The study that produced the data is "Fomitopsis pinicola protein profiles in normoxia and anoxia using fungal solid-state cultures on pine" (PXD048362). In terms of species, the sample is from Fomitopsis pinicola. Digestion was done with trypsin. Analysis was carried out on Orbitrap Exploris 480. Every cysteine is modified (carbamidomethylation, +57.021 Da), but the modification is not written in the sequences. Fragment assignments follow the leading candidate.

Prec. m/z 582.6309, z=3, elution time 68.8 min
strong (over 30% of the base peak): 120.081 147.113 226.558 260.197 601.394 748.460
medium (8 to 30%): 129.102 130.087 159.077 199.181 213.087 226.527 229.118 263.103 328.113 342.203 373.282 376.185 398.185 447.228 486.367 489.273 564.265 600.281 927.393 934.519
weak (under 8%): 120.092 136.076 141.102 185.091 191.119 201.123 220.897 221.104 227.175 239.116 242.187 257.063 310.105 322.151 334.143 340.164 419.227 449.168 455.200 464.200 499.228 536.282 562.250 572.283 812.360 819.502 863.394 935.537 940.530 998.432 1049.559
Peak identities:
147.113,y1
260.197,y2
373.282,y3
486.367,y4
601.394,y5
748.460,y6
819.502,y7
934.519,y8
1049.559,y9
398.185,b3
499.228,b4
600.281,b5
812.360,b7
927.393,b8
464.200,b8++
998.432,b9
129.102,y1-H2O
130.087,y1-NH3
242.187,y2-H2O
536.282,b5-CH4SO
340.164,b6-H2O++
863.394,b8-CH4SO
455.200,b8-H2O++
572.283,a5
185.091,internal PD-CO
199.181,internal II-CO
201.123,internal DI-CO
213.087,internal PD
221.104,internal HT-H2O
227.175,internal II
229.118,internal DI
239.116,internal HT
263.103,internal FD
328.113,internal PDD
334.143,internal DAF
342.203,internal DII
376.185,internal FDI
447.228,internal AFDI
449.168,internal DDAF
489.273,internal FDII
120.081,imm F
Candidate sequences:
- M(ox)LHTTPDDAFDIIIK: 99%
Mods: oxidation on M1
Molecular formula: C78H124N18O25S
Explained intensity: 75%
Bond coverage: 12 of 14
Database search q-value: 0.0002
Neutral mass: 1744.871 Da
Residues the ladder does not order: M1-H3